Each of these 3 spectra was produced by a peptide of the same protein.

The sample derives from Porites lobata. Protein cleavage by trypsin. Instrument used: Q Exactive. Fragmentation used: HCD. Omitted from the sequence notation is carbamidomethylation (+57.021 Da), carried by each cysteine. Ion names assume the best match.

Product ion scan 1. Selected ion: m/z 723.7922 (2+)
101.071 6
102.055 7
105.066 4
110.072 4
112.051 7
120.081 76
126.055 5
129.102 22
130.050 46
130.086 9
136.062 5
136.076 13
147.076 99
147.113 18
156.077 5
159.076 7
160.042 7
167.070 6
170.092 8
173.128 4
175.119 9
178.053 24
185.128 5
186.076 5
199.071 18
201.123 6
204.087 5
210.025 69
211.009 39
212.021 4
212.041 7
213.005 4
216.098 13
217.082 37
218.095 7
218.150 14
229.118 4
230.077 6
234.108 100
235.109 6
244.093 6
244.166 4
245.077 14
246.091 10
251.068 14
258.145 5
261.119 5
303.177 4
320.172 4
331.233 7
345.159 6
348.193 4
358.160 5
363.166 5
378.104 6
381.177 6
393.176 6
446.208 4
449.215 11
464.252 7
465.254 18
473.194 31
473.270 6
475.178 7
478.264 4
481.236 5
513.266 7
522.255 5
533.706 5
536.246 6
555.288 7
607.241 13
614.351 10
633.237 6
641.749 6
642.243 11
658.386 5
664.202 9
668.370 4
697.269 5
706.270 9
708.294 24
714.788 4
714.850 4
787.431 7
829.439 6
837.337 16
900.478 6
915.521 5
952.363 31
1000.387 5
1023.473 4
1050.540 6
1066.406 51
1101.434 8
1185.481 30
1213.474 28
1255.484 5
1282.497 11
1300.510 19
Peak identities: 147.08 [y1]; 234.11 [y2]; 381.18 [y3]; 320.17 [b2]; 449.22 [b3]; 536.25 [b4]; 708.29 [b6]; 837.34 [b7]; 952.36 [b8]; 1066.41 [b9]; 533.71 [b9^2]; 1213.47 [b10]; 607.24 [b10^2]; 1300.51 [b11]; 130.05 [y1-17]; 216.10 [y2-18]; 217.08 [y2-17]; 363.17 [y3-18]; 1282.50 [b11-18]; 641.75 [b11-18^2]; 642.24 [b11-17^2]; 1185.48 [a10]; 714.79 [prec-18^2]; 230.08 [int. DN]; 235.11 [int. FS]; 245.08 [int. DE]; 101.07 [imm Q]; 102.06 [imm E]; 120.08 [imm F]; 136.08 [imm Y]
Matches:
- RYESGDEDNFSQ	99%

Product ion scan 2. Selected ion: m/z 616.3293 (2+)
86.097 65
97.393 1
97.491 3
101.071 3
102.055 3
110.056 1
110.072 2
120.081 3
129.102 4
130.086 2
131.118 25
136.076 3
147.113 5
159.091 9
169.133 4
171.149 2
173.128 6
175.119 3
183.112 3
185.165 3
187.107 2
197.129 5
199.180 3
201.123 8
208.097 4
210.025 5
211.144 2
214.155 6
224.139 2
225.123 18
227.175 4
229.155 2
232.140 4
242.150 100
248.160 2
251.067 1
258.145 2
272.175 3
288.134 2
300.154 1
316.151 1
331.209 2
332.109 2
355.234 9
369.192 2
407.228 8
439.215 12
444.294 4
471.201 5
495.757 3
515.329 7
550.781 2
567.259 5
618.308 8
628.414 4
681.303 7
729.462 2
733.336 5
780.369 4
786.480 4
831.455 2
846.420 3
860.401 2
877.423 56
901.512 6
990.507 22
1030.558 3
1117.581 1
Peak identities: 147.11 [y1]; 407.23 [y3]; 567.26 [y4]; 681.30 [y5]; 780.37 [y6]; 877.42 [y7]; 439.22 [y7^2]; 990.51 [y8]; 495.76 [y8^2]; 242.15 [b2]; 355.23 [b3]; 129.10 [y1-18]; 130.09 [y1-17]; 860.40 [y7-17]; 224.14 [b2-18]; 225.12 [b2-17]; 214.16 [a2]; 169.13 [int. PV-28]; 197.13 [int. PV]; 211.14 [int. LP]; 471.20 [int. PVNC]; 86.10 [imm L/I]; 101.07 [imm Q]; 136.08 [imm Y]
Matches:
- IQLPVNCPYK	99%

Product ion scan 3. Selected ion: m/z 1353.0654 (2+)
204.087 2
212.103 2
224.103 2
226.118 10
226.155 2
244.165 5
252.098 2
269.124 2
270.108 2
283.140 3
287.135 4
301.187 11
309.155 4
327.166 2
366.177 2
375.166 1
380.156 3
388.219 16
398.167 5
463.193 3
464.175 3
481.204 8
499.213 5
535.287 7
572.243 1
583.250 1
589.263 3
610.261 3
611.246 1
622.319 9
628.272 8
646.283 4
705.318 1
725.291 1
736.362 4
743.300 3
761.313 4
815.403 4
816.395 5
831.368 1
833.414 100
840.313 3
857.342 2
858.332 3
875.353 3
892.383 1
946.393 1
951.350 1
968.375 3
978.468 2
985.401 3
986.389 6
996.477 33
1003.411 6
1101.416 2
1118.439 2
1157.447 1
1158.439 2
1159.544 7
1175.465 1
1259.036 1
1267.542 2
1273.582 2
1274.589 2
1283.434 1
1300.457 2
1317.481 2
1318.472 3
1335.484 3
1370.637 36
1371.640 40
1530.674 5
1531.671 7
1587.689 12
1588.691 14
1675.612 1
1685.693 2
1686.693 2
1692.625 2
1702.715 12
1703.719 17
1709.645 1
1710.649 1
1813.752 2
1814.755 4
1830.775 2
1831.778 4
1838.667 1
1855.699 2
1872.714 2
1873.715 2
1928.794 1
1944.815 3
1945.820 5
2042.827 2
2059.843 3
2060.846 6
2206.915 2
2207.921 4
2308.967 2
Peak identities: 244.17 [y2]; 301.19 [y3]; 388.22 [y4]; 535.29 [y5]; 622.32 [y6]; 736.36 [y7]; 833.41 [y8]; 996.48 [y9]; 1159.54 [y10]; 1273.58 [y11]; 1370.64 [y12]; 1530.67 [y13]; 1587.69 [y14]; 1702.72 [y15]; 1830.78 [y16]; 1944.82 [y17]; 2059.84 [y18]; 2206.92 [y19]; 270.11 [b3]; 398.17 [b4]; 499.21 [b5]; 646.28 [b6]; 761.31 [b7]; 875.35 [b8]; 1003.41 [b9]; 1118.44 [b10]; 1175.47 [b11]; 1335.48 [b12]; 1709.65 [b15]; 1872.71 [b16]; 226.16 [y2-18]; 815.40 [y8-18]; 816.40 [y8-17]; 978.47 [y9-18]; 1685.69 [y15-17]; 1813.75 [y16-17]; 2042.83 [y18-17]; 252.10 [b3-18]; 380.16 [b4-18]; 481.20 [b5-18]; 628.27 [b6-18]; 743.30 [b7-18]; 857.34 [b8-18]; 858.33 [b8-17]; 985.40 [b9-18]; 986.39 [b9-17]; 1101.42 [b10-17]; 1157.45 [b11-18]; 1158.44 [b11-17]; 1317.48 [b12-18]; 1318.47 [b12-17]; 1692.63 [b15-17]; 1855.70 [b16-17]; 212.10 [int. PN]; 226.12 [int. PQ]; 283.14 [int. GPQ]; 309.16 [int. PQT-18]; 327.17 [int. PQT]; 375.17 [int. PNY]; 589.26 [int. PQTFD]; 1274.59 [y11+i]; 1371.64 [y12+i]; 1531.67 [y13+i]; 1588.69 [y14+i]; 1686.69 [y15-17+i]; 1703.72 [y15+i]; 1710.65 [b15+i]; 1814.76 [y16-17+i]; 1831.78 [y16+i]; 1873.72 [b16+i]; 1945.82 [y17+i]; 2060.85 [y18+i]; 2207.92 [y19+i]
Matches:
- DGPQTFDNQN(deam)GCPNYYPNSFSGPK	99%

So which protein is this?
Catalase (PLOB_00046201, A0ABN8PNA4).

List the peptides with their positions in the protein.
IQLPVNCPYK (368-377), DGPQTFDNQNGCPNYYPNSFSGPK (386-409), RYESGDEDNFSQ (428-439).

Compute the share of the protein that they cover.
Covered: 46 of 506 residues = 9%.